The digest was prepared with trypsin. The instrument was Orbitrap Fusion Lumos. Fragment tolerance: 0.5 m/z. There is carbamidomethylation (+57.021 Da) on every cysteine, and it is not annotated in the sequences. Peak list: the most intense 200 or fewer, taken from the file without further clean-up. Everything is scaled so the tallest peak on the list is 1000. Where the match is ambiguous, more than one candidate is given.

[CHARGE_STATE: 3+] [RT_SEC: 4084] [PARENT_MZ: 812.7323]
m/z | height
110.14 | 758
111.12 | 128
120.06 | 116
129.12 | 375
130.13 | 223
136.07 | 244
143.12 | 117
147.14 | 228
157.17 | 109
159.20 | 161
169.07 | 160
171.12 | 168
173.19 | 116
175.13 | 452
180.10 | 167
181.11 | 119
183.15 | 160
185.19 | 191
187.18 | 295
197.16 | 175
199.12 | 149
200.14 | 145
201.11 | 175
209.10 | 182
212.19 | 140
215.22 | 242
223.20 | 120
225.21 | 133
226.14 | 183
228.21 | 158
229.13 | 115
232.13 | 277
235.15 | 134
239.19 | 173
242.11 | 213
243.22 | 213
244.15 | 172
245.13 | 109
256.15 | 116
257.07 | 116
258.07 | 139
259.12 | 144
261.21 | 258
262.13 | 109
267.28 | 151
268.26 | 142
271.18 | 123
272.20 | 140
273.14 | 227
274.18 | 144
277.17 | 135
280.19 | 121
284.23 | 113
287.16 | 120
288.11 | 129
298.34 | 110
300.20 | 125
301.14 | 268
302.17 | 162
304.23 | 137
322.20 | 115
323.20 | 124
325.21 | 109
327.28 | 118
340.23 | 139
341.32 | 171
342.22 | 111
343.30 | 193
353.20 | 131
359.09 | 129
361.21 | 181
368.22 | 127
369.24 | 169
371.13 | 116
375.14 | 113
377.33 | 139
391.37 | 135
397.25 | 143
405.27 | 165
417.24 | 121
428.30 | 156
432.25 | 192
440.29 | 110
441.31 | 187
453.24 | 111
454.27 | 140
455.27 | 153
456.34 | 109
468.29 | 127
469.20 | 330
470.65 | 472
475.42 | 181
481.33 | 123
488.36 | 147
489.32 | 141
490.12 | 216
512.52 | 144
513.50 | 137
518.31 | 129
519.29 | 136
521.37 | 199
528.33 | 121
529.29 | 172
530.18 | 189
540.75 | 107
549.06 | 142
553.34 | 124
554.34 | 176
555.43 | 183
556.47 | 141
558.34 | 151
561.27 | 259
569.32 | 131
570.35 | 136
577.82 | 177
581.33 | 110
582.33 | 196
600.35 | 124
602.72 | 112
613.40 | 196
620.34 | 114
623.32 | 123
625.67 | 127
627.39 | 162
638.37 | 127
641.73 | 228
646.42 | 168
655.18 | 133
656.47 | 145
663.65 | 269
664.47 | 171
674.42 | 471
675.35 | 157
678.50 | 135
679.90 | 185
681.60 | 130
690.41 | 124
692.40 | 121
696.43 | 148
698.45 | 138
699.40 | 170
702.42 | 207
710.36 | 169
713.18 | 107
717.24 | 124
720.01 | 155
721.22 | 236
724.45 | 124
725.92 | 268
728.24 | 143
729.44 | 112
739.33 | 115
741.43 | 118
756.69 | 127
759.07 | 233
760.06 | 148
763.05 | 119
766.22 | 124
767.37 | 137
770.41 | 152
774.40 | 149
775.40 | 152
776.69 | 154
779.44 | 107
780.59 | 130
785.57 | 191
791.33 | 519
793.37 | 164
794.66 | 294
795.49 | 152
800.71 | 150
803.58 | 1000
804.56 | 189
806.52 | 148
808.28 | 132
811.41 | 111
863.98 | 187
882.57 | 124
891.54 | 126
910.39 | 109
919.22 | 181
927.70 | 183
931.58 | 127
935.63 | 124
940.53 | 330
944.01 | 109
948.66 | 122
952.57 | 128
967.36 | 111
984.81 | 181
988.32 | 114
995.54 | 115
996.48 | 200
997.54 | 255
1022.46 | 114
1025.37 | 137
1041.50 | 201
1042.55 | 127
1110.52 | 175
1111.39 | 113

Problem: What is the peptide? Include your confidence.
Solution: {"IM[+15.9949]AHIQTIADGDLTHEIEAEGR": "99%"}

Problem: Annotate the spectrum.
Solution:
mz,ion
110.14,imm(H)
175.13,y1
232.13,y2
261.21,b2
304.23,a3
361.21,y3
432.25,y4
469.20,b4
470.65,y8²⁺
561.27,y5
582.33,b5
674.42,y6
675.35,y6 M+1
710.36,b6
803.58,y7
804.56,y7 M+1
863.98,y16²⁺
940.53,y8
995.54,b9
1041.50,y9
1042.55,y9 M+1
1110.52,b10
1111.39,b10 M+1